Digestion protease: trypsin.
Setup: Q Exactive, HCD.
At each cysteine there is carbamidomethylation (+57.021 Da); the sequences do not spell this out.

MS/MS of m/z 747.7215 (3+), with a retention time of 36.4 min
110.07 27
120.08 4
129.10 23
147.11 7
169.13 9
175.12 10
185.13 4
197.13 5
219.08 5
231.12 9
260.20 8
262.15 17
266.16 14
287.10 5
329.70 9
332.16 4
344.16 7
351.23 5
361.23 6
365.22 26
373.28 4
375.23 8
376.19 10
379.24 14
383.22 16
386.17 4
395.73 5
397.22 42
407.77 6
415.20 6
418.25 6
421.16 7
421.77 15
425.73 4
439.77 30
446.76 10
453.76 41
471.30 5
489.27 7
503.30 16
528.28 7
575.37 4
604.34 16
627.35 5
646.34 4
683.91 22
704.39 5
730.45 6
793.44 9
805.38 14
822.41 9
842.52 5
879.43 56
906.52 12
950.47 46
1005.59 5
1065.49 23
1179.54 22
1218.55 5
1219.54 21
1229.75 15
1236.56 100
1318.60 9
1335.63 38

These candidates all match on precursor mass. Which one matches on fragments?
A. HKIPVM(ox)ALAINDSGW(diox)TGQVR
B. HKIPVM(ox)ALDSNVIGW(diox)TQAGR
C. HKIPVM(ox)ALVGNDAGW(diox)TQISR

The peptide is HKIPVM(ox)ALVGNDAGW(diox)TQISR (C). How many b and y ions does each candidate match? 9 for A, 9 for B and 21 for C.

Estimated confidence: probable
Peak annotations:
  110.07 imm. H
  169.13 PV-CO internal
  175.12 y1
  185.13 AL internal
  197.13 PV internal
  219.08 M(ox)A internal
  262.15 y2
  266.16 b2
  287.10 GND internal
  332.16 M(ox)AL internal
  344.16 PVM(ox) internal
  361.23 b3-H2O
  375.23 y3
  379.24 b3
  386.17 VGND internal
  397.22 b7++
  415.20 PVM(ox)A internal
  453.76 b8++
  503.30 y4
  528.28 PVM(ox)AL internal
  575.37 b5
  604.34 y5
  627.35 PVM(ox)ALV internal
  646.34 b12++
  704.39 b6-H2O
  793.44 b7
  805.38 y6-NH3
  822.41 y6
  842.52 b8-CH4SO
  879.43 y7
  906.52 b8
  950.47 y8
  1005.59 b9
  1065.49 y9
  1179.54 y10
  1218.55 y11-H2O
  1219.54 y11-NH3
  1236.56 y11
  1318.60 y12-NH3
  1335.63 y12